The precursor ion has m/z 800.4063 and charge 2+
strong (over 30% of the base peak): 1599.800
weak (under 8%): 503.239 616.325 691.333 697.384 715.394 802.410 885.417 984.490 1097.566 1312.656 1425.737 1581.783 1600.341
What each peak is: 691.333 -> y5 | 885.417 -> y7 | 984.490 -> y8 | 1097.566 -> y9 | 1312.656 -> y11 | 1425.737 -> y12 | 503.239 -> b5 | 616.325 -> b6 | 715.394 -> b7 | 697.384 -> b7-H2O | 1599.800 -> parent
Rank 1: SSLSQLVGHETWQK
Posterior probability: 90%
Precursor error: -4.5 ppm | Bonds covered: 6 of 13 | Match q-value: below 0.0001 | Source protein: Uncharacterized protein (PDIGIT_LOCUS920, A0A9W4XJZ1) | Residues: 49-62 | Organism: Periconia digitata

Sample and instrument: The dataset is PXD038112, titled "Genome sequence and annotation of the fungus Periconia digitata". In terms of species, the sample is from Periconia digitata. Proteins were cut into peptides with trypsin. Spectra were acquired on timsTOF Pro.